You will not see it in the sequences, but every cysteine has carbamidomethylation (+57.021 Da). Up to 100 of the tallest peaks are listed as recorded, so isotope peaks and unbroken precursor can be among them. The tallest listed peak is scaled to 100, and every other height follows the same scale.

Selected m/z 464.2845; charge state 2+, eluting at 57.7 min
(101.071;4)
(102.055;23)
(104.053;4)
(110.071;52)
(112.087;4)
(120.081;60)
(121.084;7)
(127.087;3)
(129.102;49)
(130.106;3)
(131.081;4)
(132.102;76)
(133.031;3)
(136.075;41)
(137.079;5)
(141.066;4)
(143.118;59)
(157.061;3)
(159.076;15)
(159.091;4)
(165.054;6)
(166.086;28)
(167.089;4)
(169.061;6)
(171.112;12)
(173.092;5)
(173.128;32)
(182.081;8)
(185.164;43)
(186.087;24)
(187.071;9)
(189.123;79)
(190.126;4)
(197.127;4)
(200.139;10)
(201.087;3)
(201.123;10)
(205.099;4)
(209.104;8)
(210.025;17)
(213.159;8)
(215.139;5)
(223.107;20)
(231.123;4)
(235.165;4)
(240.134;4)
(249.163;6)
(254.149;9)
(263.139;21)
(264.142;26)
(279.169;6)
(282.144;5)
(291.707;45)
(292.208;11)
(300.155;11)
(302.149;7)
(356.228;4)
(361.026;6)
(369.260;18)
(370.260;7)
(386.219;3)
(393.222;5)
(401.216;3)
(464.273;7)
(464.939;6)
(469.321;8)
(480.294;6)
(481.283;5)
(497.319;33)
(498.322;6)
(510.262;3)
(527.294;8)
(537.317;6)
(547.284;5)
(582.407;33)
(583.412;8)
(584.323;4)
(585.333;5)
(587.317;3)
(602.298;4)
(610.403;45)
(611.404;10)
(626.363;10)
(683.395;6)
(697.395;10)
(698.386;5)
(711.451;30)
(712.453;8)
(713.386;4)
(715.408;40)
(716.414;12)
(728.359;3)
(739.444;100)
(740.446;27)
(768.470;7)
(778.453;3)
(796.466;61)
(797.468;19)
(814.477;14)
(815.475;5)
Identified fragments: 101.071 [imm. Q]; 102.055 [imm. E]; 112.087 [imm. R-NH3]; 132.102 [y1+]; 171.112 [y2-H2O+]; 185.164 [a2+]; 189.123 [y2+]; 190.126 [y2+ M+1]; 213.159 [b2+]; 249.163 [b4++]; 300.155 [y3-H2O+]; 369.260 [b3+]; 370.260 [b3+ M+1]; 469.321 [a4+]; 480.294 [b4-NH3+]; 497.319 [b4+]; 498.322 [b4+ M+1]; 527.294 [RQIE internal]; 582.407 [a5+]; 583.412 [a5+ M+1]; 610.403 [b5+]; 611.404 [b5+ M+1]; 697.395 [y6-H2O+]; 698.386 [y6-NH3+]; 711.451 [a6+]; 712.453 [a6+ M+1]; 715.408 [y6+]; 716.414 [y6+ M+1]; 739.444 [b6+]; 740.446 [b6+ M+1]; 768.470 [a7+]; 778.453 [b7-H2O+]; 796.466 [b7+]; 797.468 [b7+ M+1]; 814.477 [y7+]; 815.475 [y7+ M+1]
Best hit: LVRQIEGL
Confidence in the match: confident
Mods: none
Monoisotopic mass: 926.5549 Da
Bond coverage: 7 of 7
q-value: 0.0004
Organism: Homo sapiens
Order not shown by the fragments: none

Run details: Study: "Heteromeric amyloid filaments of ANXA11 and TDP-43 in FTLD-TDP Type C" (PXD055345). The sample was prepared from Homo sapiens. Sample details: material: prefrontal cortex, sarkosyl-insoluble filament extract; clinical group: FTLD-TDP type C; extract: sarkosyl-insoluble, chymotrypsin digest; fraction: 3. Proteolysis: chymotrypsin. The mass spectrometer used was Q Exactive Plus, with HCD as the fragmentation method.